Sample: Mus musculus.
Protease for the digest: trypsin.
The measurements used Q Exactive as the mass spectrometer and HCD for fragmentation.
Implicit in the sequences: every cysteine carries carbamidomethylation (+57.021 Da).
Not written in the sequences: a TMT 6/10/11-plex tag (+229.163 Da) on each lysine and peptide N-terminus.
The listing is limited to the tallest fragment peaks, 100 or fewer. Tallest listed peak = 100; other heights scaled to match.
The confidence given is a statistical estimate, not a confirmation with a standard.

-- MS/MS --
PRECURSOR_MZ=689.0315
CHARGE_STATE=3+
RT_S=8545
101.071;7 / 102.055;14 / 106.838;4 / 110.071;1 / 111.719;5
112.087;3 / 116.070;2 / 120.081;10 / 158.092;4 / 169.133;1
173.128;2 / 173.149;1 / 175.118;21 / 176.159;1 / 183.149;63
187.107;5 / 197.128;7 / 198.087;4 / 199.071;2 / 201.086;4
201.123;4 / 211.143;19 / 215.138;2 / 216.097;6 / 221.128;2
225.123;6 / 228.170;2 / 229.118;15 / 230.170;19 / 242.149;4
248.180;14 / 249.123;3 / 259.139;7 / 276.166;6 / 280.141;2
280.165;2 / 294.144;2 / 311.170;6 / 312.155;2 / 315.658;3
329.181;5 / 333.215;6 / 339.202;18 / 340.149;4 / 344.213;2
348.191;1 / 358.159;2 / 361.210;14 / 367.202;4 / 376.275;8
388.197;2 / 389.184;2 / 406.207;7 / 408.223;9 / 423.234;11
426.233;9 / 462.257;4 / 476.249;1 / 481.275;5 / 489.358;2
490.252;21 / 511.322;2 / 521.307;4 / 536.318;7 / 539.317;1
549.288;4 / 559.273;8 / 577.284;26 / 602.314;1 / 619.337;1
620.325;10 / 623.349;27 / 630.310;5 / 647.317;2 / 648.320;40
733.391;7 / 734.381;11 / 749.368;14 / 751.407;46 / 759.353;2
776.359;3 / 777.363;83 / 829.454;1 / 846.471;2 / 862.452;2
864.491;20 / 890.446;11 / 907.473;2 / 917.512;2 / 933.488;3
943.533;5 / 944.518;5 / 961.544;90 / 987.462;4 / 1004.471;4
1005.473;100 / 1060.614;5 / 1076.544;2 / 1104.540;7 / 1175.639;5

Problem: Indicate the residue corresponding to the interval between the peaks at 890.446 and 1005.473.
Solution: The distance between the peaks is 115.027, which fits the residue mass of aspartate (D), 115.027.

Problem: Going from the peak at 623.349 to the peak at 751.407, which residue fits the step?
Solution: The peaks are 128.058 apart, matching glutamine (Q) with residue mass 128.059.

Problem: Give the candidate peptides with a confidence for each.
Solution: MESAELDVPIQSIFTR (99%)

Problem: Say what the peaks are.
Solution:
y1 175.118
y2 276.166
y3 423.234
y4 536.318
y5 623.349
y6 751.407
y7 864.491
y8 961.544
y8++ 481.275
y9 1060.614
y10 1175.639
b1 361.210
b2 490.252
b3 577.284
b4 648.320
b5 777.363
b6 890.446
b7 1005.473
b8 1104.540
y1-NH3 158.092
y2-NH3 259.139
y3-NH3 406.207
y6-H2O 733.391
y6-NH3 734.381
y6-H2O++ 367.202
y8-H2O 943.533
y8-NH3 944.518
b3-H2O 559.273
b4-H2O 630.310
b5-H2O 759.353
b7-H2O 987.462
a1 333.215
a2 462.257
a3 549.288
a4 620.325
a5 749.368
a6 862.452
a8 1076.544
int. VP-CO 169.133
int. SI-CO 173.128
int. PI-CO 183.149
int. VP 197.128
int. QS-H2O 198.087
int. AE 201.086
int. SI 201.123
int. PI 211.143
int. QS 216.097
int. FT-CO 221.128
int. LD 229.118
int. IQ 242.149
int. FT 249.123
int. IQS-H2O 311.170
int. DVP 312.155
int. IQS 329.181
int. PIQ 339.202
int. ELD-H2O 340.149
int. SIF 348.191
int. ELD 358.159
int. PIQS 426.233
int. QSIF 476.249
int. PIQSI 539.317
Imm-Q 101.071
Imm-E 102.055
Imm-R-NH3 112.087
Imm-F 120.081
tag ion 230.170